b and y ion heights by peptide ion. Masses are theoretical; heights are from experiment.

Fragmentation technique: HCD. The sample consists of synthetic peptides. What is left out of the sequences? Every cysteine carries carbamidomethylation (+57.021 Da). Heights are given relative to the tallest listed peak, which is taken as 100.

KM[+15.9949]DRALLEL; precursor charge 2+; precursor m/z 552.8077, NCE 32
132.102 = 41 y1
261.145 = 16 y2
276.138 = 2 b2
309.655 = 3 b5^2+
366.197 = 45 b6^2+
374.229 = 6 y3
391.165 = 2 b3
422.739 = 73 b7^2+
487.260 = 100 b8^2+
547.266 = 3 b4
618.303 = 8 b5
714.451 = 9 y6
731.387 = 47 b6
829.478 = 38 y7
844.471 = 79 b7
973.514 = 36 b8
976.513 = 50 y8

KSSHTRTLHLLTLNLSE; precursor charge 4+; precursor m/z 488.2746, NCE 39
148.060 = 100 y1
216.134 = 2 b2
235.092 = 40 y2
350.193 = 3 b9^3+
387.888 = 6 b10^3+
425.582 = 4 b11^3+
459.265 = 6 b12^3+
520.293 = 2 y9^2+
524.786 = 69 b9^2+
575.304 = 2 y5
581.328 = 58 b10^2+
637.870 = 35 b11^2+
688.394 = 28 b12^2+
697.374 = 5 b6
744.936 = 13 b13^2+
801.957 = 13 b14^2+
911.495 = 4 y16^2+
911.506 = 4 b8
1048.565 = 4 b9
1161.649 = 2 b10

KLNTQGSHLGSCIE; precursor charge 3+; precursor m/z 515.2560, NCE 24
148.060 = 47 y1
242.186 = 1 b2
261.145 = 6 y2
293.171 = 1 b5^2+
433.728 = 1 b8^2+
490.270 = 2 b9^2+
518.780 = 2 b10^2+
562.296 = 11 b11^2+
642.312 = 100 b12^2+
698.854 = 52 b13^2+
866.448 = 1 b8
979.532 = 1 b9

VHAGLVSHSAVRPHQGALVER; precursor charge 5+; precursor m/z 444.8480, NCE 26
175.119 = 19 y1
202.119 = 9 y3^2+
237.135 = 42 b2
258.661 = 4 y4^2+
304.162 = 55 y2
308.172 = 8 b3
332.692 = 1 b7^2+
365.193 = 4 b4
386.719 = 2 y7^2+
388.220 = 3 y10^3+
401.222 = 5 b8^2+
403.230 = 100 y3
437.914 = 1 b13^3+
444.738 = 9 b9^2+
444.921 = 3 y12^3+
473.932 = 4 y13^3+
478.277 = 16 b5
483.600 = 17 b14^3+
503.775 = 1 y9^2+
516.314 = 42 y4
519.618 = 13 y14^3+
526.287 = 6 b15^3+
545.294 = 48 b16^3+
548.629 = 21 y15^3+
568.973 = 80 b17^3+
577.346 = 4 b6
581.652 = 9 y16^3+
581.826 = 2 y10^2+
587.351 = 6 y5
606.668 = 12 b18^3+
607.841 = 3 b12^2+
619.346 = 2 y17^3+
631.360 = 3 y11^2+
638.354 = 10 y18^3+
644.373 = 10 y6
664.378 = 3 b7
666.878 = 6 y12^2+
710.394 = 17 y13^2+
724.897 = 5 b14^2+
778.924 = 2 y14^2+
817.437 = 2 b16^2+
822.440 = 2 y15^2+
852.956 = 4 b17^2+

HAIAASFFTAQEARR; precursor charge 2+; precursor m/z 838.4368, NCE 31
175.119 = 62 y1
209.103 = 100 b2
322.187 = 34 b3
331.220 = 3 y2
393.224 = 26 b4
402.257 = 22 y3
464.262 = 20 b5
551.294 = 9 b6
642.328 = 5 y11^2+
677.847 = 8 y12^2+
698.362 = 9 b7
734.389 = 20 y13^2+
751.381 = 5 b14^2+
769.907 = 18 y14^2+
831.443 = 10 y7
845.430 = 7 b8
978.512 = 6 y8
1125.580 = 6 y9
1212.612 = 12 y10
1274.616 = 6 b12
1283.649 = 12 y11
1354.686 = 16 y12
1467.770 = 13 y13
1501.755 = 25 b14

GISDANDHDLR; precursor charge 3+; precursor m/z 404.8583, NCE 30
171.113 = 21 b2
175.119 = 22 y1
258.145 = 2 b3
270.648 = 3 y4^2+
288.203 = 57 y2
328.162 = 4 y5^2+
385.183 = 13 y6^2+
403.230 = 8 y3
420.702 = 40 y7^2+
478.215 = 18 y8^2+
521.731 = 100 y9^2+
540.289 = 20 y4
655.316 = 13 y5
769.359 = 14 y6
840.396 = 12 y7

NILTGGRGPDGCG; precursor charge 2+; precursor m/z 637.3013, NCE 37
228.134 = 64 b2
236.070 = 6 y2
293.091 = 1 y3
341.218 = 17 b3
505.171 = 5 y5
562.193 = 11 y6
712.410 = 1 b7
718.294 = 4 y7
775.315 = 11 y8
832.337 = 57 y9
933.384 = 100 y10
981.511 = 5 b10
1038.533 = 1 b11
1046.468 = 95 y11

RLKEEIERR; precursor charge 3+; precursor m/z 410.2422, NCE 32
166.114 = 55 y2^2+
175.119 = 72 y1
264.169 = 7 b4^2+
270.192 = 17 b2
287.177 = 56 y4^2+
328.690 = 10 b5^2+
331.220 = 6 y2
351.698 = 28 y5^2+
398.287 = 20 b3
416.220 = 6 y6^2+
460.263 = 9 y3
480.267 = 26 y7^2+
527.330 = 24 b4
527.804 = 11 b8^2+
536.809 = 100 y8^2+
573.347 = 6 y4
656.373 = 30 b5
898.499 = 16 b7

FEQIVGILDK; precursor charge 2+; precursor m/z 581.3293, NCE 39
147.113 = 100 y1
262.140 = 65 y2
277.118 = 40 b2
375.224 = 66 y3
405.177 = 30 b3
488.308 = 8 y4
545.329 = 62 y5
644.398 = 52 y6
757.482 = 22 y7

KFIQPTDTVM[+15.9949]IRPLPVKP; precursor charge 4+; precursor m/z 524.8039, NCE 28
116.071 = 100 y1
244.166 = 28 y2
259.160 = 6 b4^2+
276.171 = 5 b2
307.687 = 4 b5^2+
358.211 = 27 b6^2+
389.255 = 32 b3
440.287 = 7 y4
460.308 = 4 y8^2+
515.282 = 7 b13^3+
517.313 = 69 b4
527.301 = 48 y14^3+
533.826 = 31 y9^2+
583.360 = 17 y10^2+
614.366 = 6 b5
633.884 = 44 y11^2+
691.397 = 89 y12^2+
723.892 = 11 b12^2+
741.921 = 16 y13^2+
790.447 = 29 y14^2+
830.441 = 10 b7
877.487 = 5 b15^2+
931.488 = 7 b8